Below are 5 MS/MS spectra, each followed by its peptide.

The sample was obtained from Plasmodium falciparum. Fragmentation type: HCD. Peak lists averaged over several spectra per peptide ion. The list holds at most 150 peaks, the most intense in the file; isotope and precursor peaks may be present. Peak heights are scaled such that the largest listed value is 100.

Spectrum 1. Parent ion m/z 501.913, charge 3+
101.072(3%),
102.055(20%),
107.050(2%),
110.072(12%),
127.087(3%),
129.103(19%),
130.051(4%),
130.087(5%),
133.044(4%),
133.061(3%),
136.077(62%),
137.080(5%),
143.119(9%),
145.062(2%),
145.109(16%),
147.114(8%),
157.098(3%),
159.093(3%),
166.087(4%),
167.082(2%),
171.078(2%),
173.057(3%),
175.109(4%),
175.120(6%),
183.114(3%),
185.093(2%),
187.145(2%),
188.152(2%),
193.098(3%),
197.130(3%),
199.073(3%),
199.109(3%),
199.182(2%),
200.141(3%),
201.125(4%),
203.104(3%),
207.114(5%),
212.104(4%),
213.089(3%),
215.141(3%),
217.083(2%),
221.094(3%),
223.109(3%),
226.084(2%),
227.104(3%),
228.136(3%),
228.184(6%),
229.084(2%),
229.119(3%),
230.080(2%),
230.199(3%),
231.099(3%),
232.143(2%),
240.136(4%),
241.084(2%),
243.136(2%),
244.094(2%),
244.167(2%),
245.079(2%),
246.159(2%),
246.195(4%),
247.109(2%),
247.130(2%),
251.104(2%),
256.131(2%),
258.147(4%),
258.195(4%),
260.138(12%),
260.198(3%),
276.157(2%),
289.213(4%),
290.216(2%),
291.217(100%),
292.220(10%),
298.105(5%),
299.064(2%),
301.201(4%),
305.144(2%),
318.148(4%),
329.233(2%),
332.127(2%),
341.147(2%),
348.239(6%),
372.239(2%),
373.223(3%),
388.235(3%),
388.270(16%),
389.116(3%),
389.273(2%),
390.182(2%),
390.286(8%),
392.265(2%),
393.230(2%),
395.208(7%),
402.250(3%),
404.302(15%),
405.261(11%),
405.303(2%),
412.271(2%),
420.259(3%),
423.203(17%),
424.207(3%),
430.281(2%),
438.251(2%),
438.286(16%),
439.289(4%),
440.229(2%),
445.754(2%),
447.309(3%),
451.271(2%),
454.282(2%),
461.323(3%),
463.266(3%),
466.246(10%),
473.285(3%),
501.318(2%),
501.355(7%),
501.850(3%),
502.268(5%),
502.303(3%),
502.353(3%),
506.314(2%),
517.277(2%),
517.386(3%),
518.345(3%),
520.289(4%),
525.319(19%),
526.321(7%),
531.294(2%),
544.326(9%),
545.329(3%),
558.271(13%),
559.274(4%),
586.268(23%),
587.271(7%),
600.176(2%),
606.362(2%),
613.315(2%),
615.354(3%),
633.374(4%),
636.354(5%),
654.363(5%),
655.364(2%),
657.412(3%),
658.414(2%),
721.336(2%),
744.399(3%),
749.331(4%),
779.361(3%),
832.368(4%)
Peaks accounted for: 102.055 imm(E), 136.077 imm(Y), 137.080 imm(Y) isotope, 145.109 tag ion, 199.073 internal-ES-H2O, 203.104 internal-TE-CO, 213.089 internal-TE-H2O, 217.083 internal-ES, 231.099 internal-TE, 232.143 a1, 260.138 b1, 291.217 y1, 292.220 y1 isotope, 395.208 a2, 423.203 b2, 424.207 b2 isotope, 438.286 y2, 439.289 y2 isotope, 525.319 y3, 526.321 y3 isotope, 558.271 a3, 559.274 a3 isotope, 586.268 b3, 587.271 b3 isotope, 636.354 y4-H2O, 654.363 y4, 655.364 y4 isotope, 721.336 a4, 749.331 b4, 832.368 b5-H2O
Interpretation: (itraq4)-DYYYTESFK(itraq4), confident

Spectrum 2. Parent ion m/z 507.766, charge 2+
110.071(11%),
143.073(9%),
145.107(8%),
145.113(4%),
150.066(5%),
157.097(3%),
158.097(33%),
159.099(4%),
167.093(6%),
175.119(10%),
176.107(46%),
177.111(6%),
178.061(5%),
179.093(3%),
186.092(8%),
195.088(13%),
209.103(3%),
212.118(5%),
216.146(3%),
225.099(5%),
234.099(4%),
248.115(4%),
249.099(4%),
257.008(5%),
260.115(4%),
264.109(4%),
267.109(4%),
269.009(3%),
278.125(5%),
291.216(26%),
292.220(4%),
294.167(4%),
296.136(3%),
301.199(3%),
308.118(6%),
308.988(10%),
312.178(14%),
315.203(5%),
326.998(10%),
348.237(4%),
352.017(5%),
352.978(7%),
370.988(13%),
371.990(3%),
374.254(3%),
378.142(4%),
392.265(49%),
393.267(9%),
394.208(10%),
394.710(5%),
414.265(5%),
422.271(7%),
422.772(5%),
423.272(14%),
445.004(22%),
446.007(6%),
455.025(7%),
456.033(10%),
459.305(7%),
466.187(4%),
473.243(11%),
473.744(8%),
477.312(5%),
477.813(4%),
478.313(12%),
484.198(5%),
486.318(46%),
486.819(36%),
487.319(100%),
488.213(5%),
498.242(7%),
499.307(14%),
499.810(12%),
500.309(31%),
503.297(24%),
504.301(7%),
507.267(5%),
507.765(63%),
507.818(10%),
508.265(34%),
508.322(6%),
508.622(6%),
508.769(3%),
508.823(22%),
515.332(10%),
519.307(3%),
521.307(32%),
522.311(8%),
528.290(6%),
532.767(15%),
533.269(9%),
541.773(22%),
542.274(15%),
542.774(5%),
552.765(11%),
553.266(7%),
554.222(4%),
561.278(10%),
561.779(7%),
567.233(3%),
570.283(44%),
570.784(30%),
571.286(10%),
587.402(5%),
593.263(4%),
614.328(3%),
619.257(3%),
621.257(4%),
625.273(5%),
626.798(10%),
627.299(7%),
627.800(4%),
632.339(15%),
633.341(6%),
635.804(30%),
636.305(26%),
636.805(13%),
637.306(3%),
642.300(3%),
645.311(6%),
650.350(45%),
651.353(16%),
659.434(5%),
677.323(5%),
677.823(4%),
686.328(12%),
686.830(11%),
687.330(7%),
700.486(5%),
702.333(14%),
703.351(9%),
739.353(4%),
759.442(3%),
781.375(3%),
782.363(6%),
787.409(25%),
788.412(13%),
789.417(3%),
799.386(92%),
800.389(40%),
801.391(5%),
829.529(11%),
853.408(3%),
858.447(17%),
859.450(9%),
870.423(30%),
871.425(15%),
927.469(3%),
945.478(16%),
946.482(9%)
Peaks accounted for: 110.071 imm(H), 145.107 tag ion, 175.119 y1, 216.146 b1, 294.167 y2-H2O, 312.178 y2, 498.242 y4, 507.765 precursor^2, 508.265 precursor^2 isotope, 508.769 precursor^2 2nd isotope, 645.311 y5, 702.333 y6, 703.351 b6, 781.375 y7-H2O, 782.363 y7-NH3, 799.386 y7, 800.389 y7 isotope, 801.391 y7 2nd isotope
Interpretation: (itraq4)-APGFGEHR, confident

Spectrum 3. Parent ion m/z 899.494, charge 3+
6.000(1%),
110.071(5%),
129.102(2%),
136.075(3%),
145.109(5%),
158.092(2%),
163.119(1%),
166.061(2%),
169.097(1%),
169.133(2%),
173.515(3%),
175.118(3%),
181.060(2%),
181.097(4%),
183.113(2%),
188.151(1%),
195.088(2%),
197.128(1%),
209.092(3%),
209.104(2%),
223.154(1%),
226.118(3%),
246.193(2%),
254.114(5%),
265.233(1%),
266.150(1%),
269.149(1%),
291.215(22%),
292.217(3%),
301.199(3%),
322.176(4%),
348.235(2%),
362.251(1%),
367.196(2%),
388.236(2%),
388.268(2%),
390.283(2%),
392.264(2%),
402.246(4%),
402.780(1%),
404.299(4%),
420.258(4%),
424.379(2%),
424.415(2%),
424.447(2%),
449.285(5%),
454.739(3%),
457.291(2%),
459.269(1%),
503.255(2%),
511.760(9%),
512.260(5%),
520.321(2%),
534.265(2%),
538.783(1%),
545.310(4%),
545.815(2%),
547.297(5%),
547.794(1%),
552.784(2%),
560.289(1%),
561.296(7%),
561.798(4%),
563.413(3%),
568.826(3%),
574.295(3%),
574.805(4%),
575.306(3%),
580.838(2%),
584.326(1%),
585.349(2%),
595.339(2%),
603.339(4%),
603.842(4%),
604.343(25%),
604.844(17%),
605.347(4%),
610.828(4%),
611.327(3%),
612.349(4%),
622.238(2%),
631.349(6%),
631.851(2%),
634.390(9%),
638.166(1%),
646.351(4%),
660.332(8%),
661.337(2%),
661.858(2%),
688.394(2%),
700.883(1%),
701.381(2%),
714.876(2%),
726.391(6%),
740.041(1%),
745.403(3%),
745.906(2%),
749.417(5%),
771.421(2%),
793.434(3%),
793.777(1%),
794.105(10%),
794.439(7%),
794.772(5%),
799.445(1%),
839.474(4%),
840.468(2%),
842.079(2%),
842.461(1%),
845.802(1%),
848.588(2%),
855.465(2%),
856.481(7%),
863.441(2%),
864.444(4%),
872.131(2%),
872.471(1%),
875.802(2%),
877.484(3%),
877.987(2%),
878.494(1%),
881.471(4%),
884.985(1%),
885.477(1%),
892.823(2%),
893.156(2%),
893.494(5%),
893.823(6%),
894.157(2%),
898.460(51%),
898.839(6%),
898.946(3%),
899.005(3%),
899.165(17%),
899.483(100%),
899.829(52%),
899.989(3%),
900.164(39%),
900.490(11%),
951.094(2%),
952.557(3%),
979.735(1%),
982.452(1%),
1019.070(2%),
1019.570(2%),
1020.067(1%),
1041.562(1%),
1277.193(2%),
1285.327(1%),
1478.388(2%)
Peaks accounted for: 145.109 tag ion, 188.151 a1, 291.215 y1, 292.217 y1 isotope, 388.268 a3, 402.246 y2-H2O, 420.258 y2, 459.269 internal-DAK(itraq4), 503.255 internal-K(itraq4)DD, 545.310 b4, 568.826 y7^2, 574.295 internal-DAK(itraq4)D, 574.805 b8^2, 575.306 b8^2 isotope, 595.339 y8-H2O^2, 604.343 y8^2, 604.844 y8^2 isotope, 605.347 y8^2 2nd isotope, 631.349 b9^2, 631.851 b9^2 isotope, 634.390 y4, 660.332 b5, 661.337 b5 isotope, 661.858 y9^2, 745.403 b11^2, 745.906 b11^2 isotope, 749.417 y5, 864.444 y6, 893.494 precursor-H2O^3, 893.823 precursor-H2O^3 isotope, 894.157 precursor-H2O^3 2nd isotope, 899.483 precursor^3, 899.829 precursor^3 isotope, 900.164 precursor^3 2nd isotope, 900.490 precursor^3 3rd isotope, 1019.070 y14^2, 1019.570 y14^2 isotope, 1020.067 y14^2 2nd isotope
Interpretation: (itraq4)-ALSEDSK(itraq4)EIIDAK(itraq4)DDTLEK(itraq4), confident

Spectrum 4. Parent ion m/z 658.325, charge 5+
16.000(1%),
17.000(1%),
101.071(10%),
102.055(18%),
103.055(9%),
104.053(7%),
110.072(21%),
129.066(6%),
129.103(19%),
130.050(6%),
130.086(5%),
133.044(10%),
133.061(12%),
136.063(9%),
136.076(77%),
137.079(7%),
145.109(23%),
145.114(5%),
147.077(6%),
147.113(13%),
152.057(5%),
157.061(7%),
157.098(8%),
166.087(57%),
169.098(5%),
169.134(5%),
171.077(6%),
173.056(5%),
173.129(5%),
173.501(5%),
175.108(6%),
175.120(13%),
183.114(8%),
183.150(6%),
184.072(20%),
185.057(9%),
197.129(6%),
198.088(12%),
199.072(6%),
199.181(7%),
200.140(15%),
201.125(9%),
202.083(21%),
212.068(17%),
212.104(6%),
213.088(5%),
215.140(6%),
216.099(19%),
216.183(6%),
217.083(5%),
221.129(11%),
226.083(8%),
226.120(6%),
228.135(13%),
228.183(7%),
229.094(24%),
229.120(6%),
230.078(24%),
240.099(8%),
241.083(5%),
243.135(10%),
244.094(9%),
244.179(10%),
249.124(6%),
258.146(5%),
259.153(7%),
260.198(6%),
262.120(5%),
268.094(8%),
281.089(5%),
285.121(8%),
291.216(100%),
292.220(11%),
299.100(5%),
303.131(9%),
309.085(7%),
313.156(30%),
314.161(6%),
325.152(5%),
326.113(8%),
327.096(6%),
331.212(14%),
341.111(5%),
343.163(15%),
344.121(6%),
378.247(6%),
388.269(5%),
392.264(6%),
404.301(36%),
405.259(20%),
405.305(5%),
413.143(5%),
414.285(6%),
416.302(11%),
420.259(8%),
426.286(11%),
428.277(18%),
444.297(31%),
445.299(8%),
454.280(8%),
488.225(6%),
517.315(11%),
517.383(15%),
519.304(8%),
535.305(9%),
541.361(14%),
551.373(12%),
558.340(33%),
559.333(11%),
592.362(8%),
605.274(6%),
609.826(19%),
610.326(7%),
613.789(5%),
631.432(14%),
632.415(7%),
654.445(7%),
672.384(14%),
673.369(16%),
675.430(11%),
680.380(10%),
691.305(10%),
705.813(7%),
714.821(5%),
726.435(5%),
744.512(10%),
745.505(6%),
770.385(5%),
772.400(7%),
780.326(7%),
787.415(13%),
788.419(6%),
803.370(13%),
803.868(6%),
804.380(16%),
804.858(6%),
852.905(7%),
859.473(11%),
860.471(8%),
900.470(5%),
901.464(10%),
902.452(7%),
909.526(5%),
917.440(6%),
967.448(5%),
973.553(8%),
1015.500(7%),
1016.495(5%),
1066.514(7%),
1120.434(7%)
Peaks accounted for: 101.071 imm(Q), 102.055 imm(E), 110.072 imm(H), 133.044 imm(C(cam)), 136.076 imm(Y), 137.079 imm(Y) isotope, 145.109 tag ion, 291.216 y1, 292.220 y1 isotope, 428.277 y2, 541.361 y3, 654.445 y4, 803.370 b12^2, 803.868 b12^2 isotope, 804.380 b6, 852.905 b13^2, 967.448 b7, 1066.514 b8
Interpretation: (itraq4)-C(cam)SQGNLYVLHC(cam)EVQC(cam)LNGNNEIIHK(itraq4), fairly confident

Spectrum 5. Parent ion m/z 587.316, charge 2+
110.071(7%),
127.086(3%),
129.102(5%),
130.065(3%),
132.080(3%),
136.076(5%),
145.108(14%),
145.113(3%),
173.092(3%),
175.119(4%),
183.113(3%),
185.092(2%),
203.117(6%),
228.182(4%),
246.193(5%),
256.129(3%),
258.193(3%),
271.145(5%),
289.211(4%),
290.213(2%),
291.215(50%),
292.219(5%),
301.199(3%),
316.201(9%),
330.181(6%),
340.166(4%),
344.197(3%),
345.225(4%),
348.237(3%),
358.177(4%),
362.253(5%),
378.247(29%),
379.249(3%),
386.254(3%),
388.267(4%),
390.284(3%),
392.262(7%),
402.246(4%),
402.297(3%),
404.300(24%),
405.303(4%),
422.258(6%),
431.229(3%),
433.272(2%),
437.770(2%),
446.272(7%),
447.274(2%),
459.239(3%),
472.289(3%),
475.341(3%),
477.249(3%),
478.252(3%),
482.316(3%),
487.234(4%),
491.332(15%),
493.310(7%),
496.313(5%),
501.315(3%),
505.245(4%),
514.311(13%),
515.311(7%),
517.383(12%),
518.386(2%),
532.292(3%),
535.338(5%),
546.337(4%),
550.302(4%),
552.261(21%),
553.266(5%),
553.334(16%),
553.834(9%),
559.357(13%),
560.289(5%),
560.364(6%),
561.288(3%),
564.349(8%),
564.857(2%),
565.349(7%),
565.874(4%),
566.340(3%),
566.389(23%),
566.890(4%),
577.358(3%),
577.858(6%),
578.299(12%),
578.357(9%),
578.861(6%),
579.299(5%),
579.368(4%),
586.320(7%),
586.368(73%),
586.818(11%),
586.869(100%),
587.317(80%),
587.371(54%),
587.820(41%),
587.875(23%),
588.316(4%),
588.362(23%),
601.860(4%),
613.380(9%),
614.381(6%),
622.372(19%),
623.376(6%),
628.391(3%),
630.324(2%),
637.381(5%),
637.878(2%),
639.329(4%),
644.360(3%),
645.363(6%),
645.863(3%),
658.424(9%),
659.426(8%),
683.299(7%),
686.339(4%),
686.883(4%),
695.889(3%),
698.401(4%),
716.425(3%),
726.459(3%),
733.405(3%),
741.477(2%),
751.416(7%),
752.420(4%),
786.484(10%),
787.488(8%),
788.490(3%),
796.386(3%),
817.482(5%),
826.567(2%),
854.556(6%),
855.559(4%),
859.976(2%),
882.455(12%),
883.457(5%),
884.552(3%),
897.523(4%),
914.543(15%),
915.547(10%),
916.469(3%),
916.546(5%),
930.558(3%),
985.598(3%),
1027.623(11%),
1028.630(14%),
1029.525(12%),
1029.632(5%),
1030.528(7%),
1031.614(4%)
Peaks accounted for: 145.108 tag ion, 291.215 y1, 292.219 y1 isotope, 378.247 y2, 379.249 y2 isotope, 491.332 y3, 552.261 b3, 553.266 b3 isotope, 587.317 precursor^2, 587.820 precursor^2 isotope, 588.316 precursor^2 2nd isotope, 622.372 y4, 623.376 y4 isotope, 683.299 b4, 733.405 y5-H2O, 751.416 y5, 752.420 y5 isotope, 796.386 b5, 882.455 y6, 883.457 y6 isotope
Interpretation: (itraq4)-FMEMLSK(itraq4), confident